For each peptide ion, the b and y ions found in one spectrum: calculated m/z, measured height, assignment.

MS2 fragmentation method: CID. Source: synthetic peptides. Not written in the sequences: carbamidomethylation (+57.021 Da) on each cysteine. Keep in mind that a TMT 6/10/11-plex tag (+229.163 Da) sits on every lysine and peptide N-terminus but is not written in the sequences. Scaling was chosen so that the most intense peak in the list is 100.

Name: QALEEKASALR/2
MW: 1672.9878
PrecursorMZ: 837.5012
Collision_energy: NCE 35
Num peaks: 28
288.203 4 y2
358.229 61 b1
359.240 12 y3
429.266 47 b2
437.787 8 y6++
446.272 12 y4
502.309 21 y7++
517.309 19 y5
542.350 38 b3
566.830 3 y8++
579.350 9 b6++
614.869 19 b7++
623.372 13 y9++
658.385 36 b8++
671.393 82 b4
693.903 57 b9++
750.445 100 b10++
800.435 80 b5
874.567 100 y6
1003.610 87 y7
1132.652 70 y8
1157.693 20 b6
1228.730 24 b7
1245.736 63 y9
1315.762 14 b8
1316.774 91 y10
1386.799 24 b9
1499.883 54 b10

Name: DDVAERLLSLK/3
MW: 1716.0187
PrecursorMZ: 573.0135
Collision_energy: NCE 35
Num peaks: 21
245.184 1 y2++
288.700 2 y3++
345.197 11 b1
376.276 27 y1
458.240 28 b6++
460.224 54 b2
479.834 38 y6++
489.360 13 y2
514.782 3 b7++
544.355 5 y7++
559.292 14 b3
576.392 4 y3
614.840 3 b9++
629.408 100 y9++
630.330 38 b4
671.382 11 b10++
686.922 34 y10++
689.476 18 y4
759.372 18 b5
802.560 15 y5
915.473 1 b6

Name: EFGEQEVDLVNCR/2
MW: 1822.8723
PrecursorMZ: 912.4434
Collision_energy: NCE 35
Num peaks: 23
335.150 2 y2
359.213 12 b1
449.193 5 y3
506.281 7 b2
548.261 5 y4
563.303 6 b3
661.345 100 y5
692.345 19 b4
776.372 11 y6
820.404 11 b5
875.440 13 y7
949.446 21 b6
1004.483 7 y8
1048.515 11 b7
1132.542 11 y9
1163.542 85 b8
1261.584 3 y10
1276.626 10 b9
1318.606 11 y11
1375.694 11 b10
1465.674 15 y12
1489.737 3 b11
1649.768 2 b12

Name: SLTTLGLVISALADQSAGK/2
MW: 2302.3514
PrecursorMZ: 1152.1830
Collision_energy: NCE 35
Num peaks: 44
376.276 22 y1
430.286 11 b2
433.297 12 y2
504.334 13 y3
531.334 17 b3
545.309 2 y9++
588.825 8 y10++
591.366 16 y4
632.382 24 b4
645.367 2 y11++
694.901 2 y12++
719.425 52 y5
745.466 31 b5
751.443 5 y13++
802.487 63 b6
834.452 34 y6
836.496 4 y15++
887.020 4 y16++
905.489 48 y7
915.571 93 b7
937.543 2 y17++
994.085 3 y18++
1014.640 100 b8
1018.573 41 y8
1089.610 41 y9
1127.724 61 b9
1176.642 78 y10
1214.756 22 b10
1285.793 5 b11
1289.726 86 y11
1388.795 49 y12
1398.877 23 b12
1469.914 12 b13
1501.879 13 y13
1558.900 53 y14
1584.941 34 b14
1671.984 11 y15
1713.000 7 b15
1773.032 10 y16
1800.032 4 b16
1871.069 2 b17
1874.080 6 y17
1928.090 4 b18
1987.164 4 y18